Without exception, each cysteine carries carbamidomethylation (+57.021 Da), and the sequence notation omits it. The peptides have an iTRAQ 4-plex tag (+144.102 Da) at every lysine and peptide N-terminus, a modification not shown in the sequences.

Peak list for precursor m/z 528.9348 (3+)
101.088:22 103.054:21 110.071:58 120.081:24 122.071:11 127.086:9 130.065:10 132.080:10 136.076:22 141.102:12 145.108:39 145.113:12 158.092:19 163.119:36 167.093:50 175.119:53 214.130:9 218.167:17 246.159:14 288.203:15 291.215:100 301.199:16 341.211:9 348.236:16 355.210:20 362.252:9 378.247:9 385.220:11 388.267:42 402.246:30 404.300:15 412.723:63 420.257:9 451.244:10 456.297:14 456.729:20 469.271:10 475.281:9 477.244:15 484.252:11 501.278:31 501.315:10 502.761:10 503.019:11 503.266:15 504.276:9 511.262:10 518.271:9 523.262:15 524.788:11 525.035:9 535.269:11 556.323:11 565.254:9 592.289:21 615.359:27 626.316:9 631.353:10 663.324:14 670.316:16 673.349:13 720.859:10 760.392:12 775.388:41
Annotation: y1 +R (175.12); y2 +I (288.20); y4 +NV (501.32); y5 +N (615.36); y6 +C (775.39); y7 2+ +H (456.73); y9 2+ +CG (565.25); y11 2+ +PL (670.32); b1 +T (246.16); b3 +PL (456.30); b5 +CG (673.35); y1-NH3 (158.09); precursor-NH3 3+ (523.26); immonium H (110.07); tag ion (145.11)
Possible identities: {"TPLCGHCNNVIR": "95%"}
Formula: C62[13C]3H109N22[15N]O19S2
Intensity explained: 29%
Cleavages seen: 8 of 11
Taxon: Homo sapiens
Precursor neutral mass: 1583.783 Da
Order taken from the database: P2-L3, C4-G5, N9-V10

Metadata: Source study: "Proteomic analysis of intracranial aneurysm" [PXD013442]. organism=Homo sapiens. Sample conditions: material: brain vessel tissue; groups in itraq mix: control and three intracranial aneurysm subgroups (pooled). Proteins were cut into peptides with trypsin. Spectra were recorded on LTQ Orbitrap using HCD fragmentation.